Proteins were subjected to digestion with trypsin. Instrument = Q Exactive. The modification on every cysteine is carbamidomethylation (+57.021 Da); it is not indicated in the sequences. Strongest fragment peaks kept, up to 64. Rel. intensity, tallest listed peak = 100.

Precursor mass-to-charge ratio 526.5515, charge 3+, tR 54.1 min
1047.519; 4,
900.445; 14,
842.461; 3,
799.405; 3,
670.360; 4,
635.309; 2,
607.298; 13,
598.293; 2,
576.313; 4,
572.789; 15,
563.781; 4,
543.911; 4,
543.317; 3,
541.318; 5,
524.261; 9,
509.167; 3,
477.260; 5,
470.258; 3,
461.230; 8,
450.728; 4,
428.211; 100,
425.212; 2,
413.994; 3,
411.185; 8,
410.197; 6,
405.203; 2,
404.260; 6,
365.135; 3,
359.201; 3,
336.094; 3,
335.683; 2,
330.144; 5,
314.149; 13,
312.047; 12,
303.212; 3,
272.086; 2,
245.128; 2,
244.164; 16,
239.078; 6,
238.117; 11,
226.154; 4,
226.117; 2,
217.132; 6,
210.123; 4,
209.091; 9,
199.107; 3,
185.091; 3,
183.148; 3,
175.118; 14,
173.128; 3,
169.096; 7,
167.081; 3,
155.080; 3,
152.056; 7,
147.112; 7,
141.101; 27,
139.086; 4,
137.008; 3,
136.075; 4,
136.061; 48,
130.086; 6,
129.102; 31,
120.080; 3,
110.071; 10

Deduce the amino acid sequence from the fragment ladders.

Precursor record: m/z 526.5515 | charge 3+ | neutral mass 1576.633 Da.

y-ion ladder, read starting at the C-terminus, from H2O plus a proton (19.018):
y1 175.118: +156.100 = R
y2 303.212: +128.094 = K
y3 404.260: +101.048 = T
y4 541.318: +137.058 = H
y5 670.360: +129.042 = E
y6 799.405: +129.045 = E
y7 900.445: +101.040 = T
y8 1047.519: +147.074 = F
Subtracting the last y ion from MH+: 530.12 = residues not identified by this step

Putting the steps together: [gap 530.12]FTEEHTKR. This is not a full sequence.

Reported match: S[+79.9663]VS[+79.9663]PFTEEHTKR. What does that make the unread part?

- S[+79.9663]VS[+79.9663]P: calculated 530.118, observed 530.12
The whole peptide comes to 1576.632 Da, against 1576.633 measured.

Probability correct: 0.99
Ions assigned: imm. H = 110.07, imm. F = 120.08, b2-H3PO4 = 169.10, y1 = 175.12, a2 = 239.08, y2 = 303.21, y5++ = 335.68, b3-H3PO4 = 336.09, y3 = 404.26, y7++ = 450.73, y8++ = 524.26, y4 = 541.32, y9-H2O++ = 563.78, y9++ = 572.79, y10-H3PO4++ = 607.30, y5 = 670.36, y6 = 799.41, y7 = 900.45, y8 = 1047.52